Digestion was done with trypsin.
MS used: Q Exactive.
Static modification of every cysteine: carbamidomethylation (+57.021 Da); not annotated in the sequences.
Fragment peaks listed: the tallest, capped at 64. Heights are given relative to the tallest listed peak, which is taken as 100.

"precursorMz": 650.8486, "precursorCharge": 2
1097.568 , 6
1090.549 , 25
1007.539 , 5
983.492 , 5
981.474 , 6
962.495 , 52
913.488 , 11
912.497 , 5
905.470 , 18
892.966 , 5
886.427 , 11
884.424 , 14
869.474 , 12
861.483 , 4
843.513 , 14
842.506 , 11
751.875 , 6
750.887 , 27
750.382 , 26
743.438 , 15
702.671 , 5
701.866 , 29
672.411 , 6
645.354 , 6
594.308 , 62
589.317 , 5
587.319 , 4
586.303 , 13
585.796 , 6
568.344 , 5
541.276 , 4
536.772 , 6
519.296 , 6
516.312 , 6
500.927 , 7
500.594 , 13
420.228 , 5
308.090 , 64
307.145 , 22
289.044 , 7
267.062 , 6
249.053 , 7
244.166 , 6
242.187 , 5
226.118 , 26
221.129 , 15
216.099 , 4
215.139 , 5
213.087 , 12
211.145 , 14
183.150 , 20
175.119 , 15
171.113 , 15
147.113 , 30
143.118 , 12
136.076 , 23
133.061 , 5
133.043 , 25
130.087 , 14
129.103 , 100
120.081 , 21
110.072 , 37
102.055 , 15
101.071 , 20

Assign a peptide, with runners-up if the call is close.
1) LPQGPYEEVLR [99%]

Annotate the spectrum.
175.119 (y(1)+), 516.312 (y(4)+), 645.354 (y(5)+), 905.470 (y(7)+), 962.495 (y(8)+), 1090.549 (y(9)+), 594.308 (y(10)++), 211.145 (b(2)+), 536.772 (y(9)-H2O++), 585.796 (y(10)-NH3++), 183.150 (a(2)+), 101.071 (imm. Q), 102.055 (imm. E), 136.076 (imm. Y)

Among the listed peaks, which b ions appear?
b2.